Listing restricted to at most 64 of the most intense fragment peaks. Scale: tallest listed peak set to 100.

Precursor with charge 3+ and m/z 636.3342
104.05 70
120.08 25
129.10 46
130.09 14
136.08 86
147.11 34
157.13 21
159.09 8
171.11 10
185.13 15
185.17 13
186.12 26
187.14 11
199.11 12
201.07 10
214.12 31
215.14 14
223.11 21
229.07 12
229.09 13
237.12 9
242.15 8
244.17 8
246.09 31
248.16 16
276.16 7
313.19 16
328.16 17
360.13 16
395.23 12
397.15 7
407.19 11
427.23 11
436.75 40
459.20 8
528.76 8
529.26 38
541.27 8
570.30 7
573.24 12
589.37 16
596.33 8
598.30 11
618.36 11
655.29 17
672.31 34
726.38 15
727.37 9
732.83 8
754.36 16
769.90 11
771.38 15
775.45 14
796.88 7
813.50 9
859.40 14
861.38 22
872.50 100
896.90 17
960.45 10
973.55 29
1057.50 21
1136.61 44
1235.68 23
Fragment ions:
| m/z | ion |
|---|---|
| 872.50 | y7 |
| 136.08 | immonium Y |
| 104.05 | immonium M |
| 129.10 | y1-18 |
| 1136.61 | y9 |
| 436.75 | y7^2 |
| 147.11 | y1 |
| 672.31 | b6 |
| 246.09 | b2 |
| 214.12 | int(NV) |
| 973.55 | y8 |
| 186.12 | int(NV-28) |
| 1235.68 | y10 |
| 328.16 | int(NNV) |
| 655.29 | b6-17 |
| 589.37 | y5 |
| 360.13 | b3 |
| 754.36 | b7-17 |
| 313.19 | int(VNV) |
| 771.38 | b7 |
| 130.09 | y1-17 |
| 775.45 | y6 |
| 229.09 | int(NN) |
| 199.11 | int(TP) |
| 573.24 | b5 |
| 229.07 | b2-17 |
| 598.30 | int(PWSNL) |
| 427.23 | int(NVNV) |
| 171.11 | int(TP-28) |
| 159.09 | immonium W |
| 459.20 | b4 |
Assignment: MNNVNVVYTPWSNLKK
Confidence: very strong
Alternative assignments: none close
PTMs: none
Elemental formula: C86H135N23O24S
Theoretical neutral mass: 1905.9771 Da
Precursor mass error: +1.9 ppm
Matched intensity: 66%
Bond coverage: 11 of 15
Protein match: Coiled-coil domain-containing protein 25 (Ccdc25, Q78PG9)
Position in protein: 85-100
Order not fixed by the main ion series: M1-N2, S12-K15

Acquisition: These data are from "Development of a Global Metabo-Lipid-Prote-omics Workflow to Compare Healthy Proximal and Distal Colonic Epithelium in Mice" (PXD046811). Sample source (organism): Mus musculus. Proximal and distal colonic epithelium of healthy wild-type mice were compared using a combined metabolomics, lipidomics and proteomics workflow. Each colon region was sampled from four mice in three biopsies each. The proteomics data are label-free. Recorded for this sample: genotype: wild type; health: healthy. Digestion protease: trypsin. Instrument: Q Exactive HF-X (fragmentation by HCD).